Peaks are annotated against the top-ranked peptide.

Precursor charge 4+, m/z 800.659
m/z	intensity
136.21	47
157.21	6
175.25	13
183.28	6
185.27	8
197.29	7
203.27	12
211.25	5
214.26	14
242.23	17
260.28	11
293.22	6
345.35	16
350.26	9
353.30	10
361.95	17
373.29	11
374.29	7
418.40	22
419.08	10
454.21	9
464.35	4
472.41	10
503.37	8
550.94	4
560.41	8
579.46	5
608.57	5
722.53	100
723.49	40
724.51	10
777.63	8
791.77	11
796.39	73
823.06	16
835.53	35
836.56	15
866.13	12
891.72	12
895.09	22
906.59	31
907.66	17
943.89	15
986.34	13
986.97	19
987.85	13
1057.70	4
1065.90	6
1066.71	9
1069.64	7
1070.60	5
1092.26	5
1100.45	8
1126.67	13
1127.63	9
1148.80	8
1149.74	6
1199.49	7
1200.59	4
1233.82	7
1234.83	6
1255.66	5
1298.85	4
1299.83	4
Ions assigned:
ion	m/z
y1	175.25
y4	472.41
y6	722.53
y6²⁺	361.95
y7	835.53
y7²⁺	418.40
y8	906.59
y9	1069.64
y10	1126.67
y11	1255.66
b2	203.27
b3	260.28
b4	373.29
b18²⁺	891.72
y1-H2O	157.21
b2-H2O	185.27
b3-H2O	242.23
prec-H2O⁴⁺	796.39
imm Y	136.21
y6 13C	723.49
y7 13C	836.56
y8 13C	907.66
y9 13C	1070.60
y10 13C	1127.63
Top candidate: TTGIVMDSGDGVTHTVPIYEGYALPH(+15.99)AILR (25%); or TTGIVMDSGDGVTHTVPIYEGYALP(+15.99)HAILR (10%); or none of these (65%)
The fragments leave the site open.

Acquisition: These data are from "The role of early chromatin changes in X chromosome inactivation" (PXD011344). Source organism: Mus musculus. Recorded for this sample: strain: TX1072 female embryonic stem cell line or derived clone; material: embryonic stem cell nuclear extract; extract: anti-FLAG immunoprecipitation, on-bead digest. Peptides were produced with trypsin as the protease. Fragmentation: HCD; instrument: Orbitrap Fusion. Fragments were measured at unit resolution, so match them within 0.5 m/z.